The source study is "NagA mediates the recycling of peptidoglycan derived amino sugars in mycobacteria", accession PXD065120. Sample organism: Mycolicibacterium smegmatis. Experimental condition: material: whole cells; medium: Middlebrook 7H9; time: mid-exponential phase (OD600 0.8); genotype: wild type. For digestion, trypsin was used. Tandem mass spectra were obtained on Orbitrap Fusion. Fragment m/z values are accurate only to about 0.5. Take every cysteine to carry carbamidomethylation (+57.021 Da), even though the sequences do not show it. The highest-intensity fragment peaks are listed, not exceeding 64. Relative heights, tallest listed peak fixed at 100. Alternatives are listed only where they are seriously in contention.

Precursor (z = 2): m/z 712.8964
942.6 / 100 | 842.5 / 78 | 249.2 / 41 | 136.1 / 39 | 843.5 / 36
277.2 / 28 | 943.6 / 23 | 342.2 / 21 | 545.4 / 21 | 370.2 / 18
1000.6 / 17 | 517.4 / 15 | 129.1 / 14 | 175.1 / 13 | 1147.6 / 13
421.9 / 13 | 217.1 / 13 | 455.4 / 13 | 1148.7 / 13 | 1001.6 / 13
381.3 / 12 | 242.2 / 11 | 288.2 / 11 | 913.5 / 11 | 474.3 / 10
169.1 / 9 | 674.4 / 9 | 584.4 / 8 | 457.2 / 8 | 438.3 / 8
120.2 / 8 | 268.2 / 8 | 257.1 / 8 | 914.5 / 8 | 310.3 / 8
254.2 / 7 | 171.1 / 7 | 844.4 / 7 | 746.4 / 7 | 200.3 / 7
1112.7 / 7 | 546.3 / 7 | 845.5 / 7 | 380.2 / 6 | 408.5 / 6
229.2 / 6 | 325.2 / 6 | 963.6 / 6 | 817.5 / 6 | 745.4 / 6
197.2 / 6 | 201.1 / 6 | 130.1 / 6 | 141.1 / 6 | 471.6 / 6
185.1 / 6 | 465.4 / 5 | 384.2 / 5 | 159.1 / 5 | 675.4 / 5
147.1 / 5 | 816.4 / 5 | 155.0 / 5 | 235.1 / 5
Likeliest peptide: LGAAGIPVNDASIAR - 0.99
Modifications: none; Formula: C61H105N19O20; Monoisotopic mass: 1423.7783 Da; Bonds covered: 8 of 14; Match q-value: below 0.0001; Taxon: Mycolicibacterium smegmatis; Order not shown by the fragments: L1-G2, P7-V8, N9-D10, A11-A14
Identified fragments:
  171.1 b2
  175.1 y1
  229.2 y2-NH3
  242.2 b3
  342.2 a5 or y3-NH3
  370.2 b5
  455.4 a6
  465.4 b6-H2O
  517.4 y5
  746.4 y7
  942.6 y9
  943.6 y9 isotope
  1112.7 y11